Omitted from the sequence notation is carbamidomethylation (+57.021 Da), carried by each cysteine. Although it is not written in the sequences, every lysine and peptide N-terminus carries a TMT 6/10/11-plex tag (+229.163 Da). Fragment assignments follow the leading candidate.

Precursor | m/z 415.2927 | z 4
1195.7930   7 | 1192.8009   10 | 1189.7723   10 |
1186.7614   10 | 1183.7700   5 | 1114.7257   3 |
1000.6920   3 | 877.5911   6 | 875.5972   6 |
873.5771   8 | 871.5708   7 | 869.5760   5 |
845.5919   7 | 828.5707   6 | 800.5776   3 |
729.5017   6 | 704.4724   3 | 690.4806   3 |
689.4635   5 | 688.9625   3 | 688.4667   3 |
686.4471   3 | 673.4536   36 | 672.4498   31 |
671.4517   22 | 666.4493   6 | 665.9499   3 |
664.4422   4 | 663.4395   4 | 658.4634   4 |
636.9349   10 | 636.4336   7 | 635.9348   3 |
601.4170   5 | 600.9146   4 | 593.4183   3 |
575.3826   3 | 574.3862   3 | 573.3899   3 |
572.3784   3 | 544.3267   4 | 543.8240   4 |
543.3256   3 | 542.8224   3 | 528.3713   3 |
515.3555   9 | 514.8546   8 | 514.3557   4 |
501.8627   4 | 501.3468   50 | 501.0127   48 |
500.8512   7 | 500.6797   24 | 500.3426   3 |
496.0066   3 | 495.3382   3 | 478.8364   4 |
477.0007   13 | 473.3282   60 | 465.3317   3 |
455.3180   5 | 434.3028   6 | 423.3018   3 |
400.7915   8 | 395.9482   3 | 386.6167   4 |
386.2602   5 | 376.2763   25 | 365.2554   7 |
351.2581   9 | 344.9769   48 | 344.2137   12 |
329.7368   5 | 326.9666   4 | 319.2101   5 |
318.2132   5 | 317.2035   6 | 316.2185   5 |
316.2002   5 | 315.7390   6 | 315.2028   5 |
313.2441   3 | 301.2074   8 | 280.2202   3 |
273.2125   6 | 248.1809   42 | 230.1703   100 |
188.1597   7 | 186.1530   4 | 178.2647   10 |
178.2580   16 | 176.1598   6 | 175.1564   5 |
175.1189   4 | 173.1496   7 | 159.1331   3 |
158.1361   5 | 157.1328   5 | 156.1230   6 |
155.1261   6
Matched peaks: 376.2763 -> y1 +K, 473.3282 -> y2 +P, 465.3317 -> y4(2+) +VK, 1000.6920 -> y5 +A, 500.8512 -> y5(2+), 301.2074 -> b1 +A, 658.4634 -> b2 +K, 329.7368 -> b2(2+), 729.5017 -> b3 +A, 365.2554 -> b3(2+), 828.5707 -> b4 +V, 593.4183 -> b5(2+) +K, 395.9482 -> b5(3+), 455.3180 -> y2-18, 273.2125 -> a1, 800.5776 -> a4, 230.1703 -> cleaved tag
Sequence: AKAVKPK
Certainty: confident, 98%
Other possibilities: -
PTMs: only the fixed ones
Error: -0.5 ppm
Residues whose order the peaks leave open: none

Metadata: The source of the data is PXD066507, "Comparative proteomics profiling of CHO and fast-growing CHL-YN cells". Sampled organism(s): Cricetulus griseus. Conditions of this sample: tmt channels: CHO-K1-IgG cells, CHL-YN-IgG cells, lung tissue (triplicates); fraction: 23. Protease: trypsin. Instrument = Orbitrap Fusion Lumos; fragmentation = HCD.